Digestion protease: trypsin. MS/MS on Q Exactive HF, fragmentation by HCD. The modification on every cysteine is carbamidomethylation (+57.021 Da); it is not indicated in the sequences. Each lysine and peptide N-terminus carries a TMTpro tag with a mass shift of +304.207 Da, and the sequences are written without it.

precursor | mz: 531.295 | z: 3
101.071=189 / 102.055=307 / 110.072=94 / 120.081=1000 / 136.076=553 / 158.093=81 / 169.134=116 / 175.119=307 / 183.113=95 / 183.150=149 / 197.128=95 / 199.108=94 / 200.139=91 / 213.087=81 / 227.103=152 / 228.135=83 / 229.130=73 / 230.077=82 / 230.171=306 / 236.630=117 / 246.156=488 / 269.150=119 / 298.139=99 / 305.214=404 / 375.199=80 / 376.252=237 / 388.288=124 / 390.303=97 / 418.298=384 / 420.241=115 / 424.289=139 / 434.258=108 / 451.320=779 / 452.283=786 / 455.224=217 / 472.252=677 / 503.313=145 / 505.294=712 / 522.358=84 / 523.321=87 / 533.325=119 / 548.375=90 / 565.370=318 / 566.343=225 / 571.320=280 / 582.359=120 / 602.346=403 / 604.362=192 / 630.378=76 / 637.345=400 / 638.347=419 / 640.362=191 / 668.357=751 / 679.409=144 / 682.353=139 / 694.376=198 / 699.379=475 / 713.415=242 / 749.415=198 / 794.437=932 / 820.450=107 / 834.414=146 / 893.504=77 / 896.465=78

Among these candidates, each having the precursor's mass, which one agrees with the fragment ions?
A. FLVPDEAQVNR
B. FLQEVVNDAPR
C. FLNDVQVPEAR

C: FLNDVQVPEAR. The number of matched b and y ions is 3 for A, 3 for B and 12 for C.

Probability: 99%
Ion assignments:
| m/z | ion |
|---|---|
| 101.071 | Q immonium |
| 102.055 | E immonium |
| 120.081 | F immonium |
| 158.093 | y1-NH3 |
| 175.119 | y1 |
| 229.130 | y2-NH3 |
| 236.630 | y4(2+) |
| 246.156 | y2 |
| 298.139 | int PEA |
| 305.214 | cleaved tag |
| 375.199 | y3 |
| 424.289 | a1 |
| 452.283 | b1 |
| 455.224 | y4-NH3 |
| 472.252 | y4 |
| 565.370 | b2 |
| 571.320 | y5 |
| 679.409 | b3 |
| 682.353 | y6-NH3 |
| 699.379 | y6 |
| 794.437 | b4 |
| 893.504 | b5 |